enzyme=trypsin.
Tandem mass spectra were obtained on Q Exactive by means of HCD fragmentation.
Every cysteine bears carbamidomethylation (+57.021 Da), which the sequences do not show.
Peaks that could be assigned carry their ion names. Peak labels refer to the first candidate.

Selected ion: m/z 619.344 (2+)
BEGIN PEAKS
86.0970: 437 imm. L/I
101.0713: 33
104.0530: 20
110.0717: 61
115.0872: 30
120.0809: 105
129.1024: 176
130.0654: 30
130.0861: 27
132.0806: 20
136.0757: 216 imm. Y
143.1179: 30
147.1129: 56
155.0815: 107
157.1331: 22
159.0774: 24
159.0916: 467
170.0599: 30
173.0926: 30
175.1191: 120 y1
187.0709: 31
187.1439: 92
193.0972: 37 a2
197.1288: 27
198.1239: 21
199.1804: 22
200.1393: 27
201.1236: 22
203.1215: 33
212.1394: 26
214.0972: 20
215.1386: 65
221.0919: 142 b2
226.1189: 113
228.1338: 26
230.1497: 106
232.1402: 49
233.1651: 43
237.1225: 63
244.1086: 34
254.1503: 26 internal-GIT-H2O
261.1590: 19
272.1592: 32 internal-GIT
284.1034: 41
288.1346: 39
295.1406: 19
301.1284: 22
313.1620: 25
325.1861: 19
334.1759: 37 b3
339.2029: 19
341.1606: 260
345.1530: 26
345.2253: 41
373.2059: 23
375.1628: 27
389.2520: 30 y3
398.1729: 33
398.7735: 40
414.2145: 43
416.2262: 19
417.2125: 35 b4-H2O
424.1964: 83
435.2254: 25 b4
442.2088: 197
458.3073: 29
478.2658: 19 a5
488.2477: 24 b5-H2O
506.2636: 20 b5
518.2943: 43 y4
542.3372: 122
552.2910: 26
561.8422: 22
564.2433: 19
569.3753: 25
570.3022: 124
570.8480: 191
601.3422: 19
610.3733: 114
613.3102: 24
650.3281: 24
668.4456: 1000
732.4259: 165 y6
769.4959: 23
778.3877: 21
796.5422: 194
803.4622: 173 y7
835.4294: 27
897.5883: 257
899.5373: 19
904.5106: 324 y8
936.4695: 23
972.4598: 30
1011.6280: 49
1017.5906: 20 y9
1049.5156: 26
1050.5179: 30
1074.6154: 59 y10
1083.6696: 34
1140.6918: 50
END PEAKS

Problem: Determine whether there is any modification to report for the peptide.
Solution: Modifications to report: none.

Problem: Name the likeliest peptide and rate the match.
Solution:
- YGITALTETLR	secure, 99%

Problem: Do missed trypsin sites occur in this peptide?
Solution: Zero.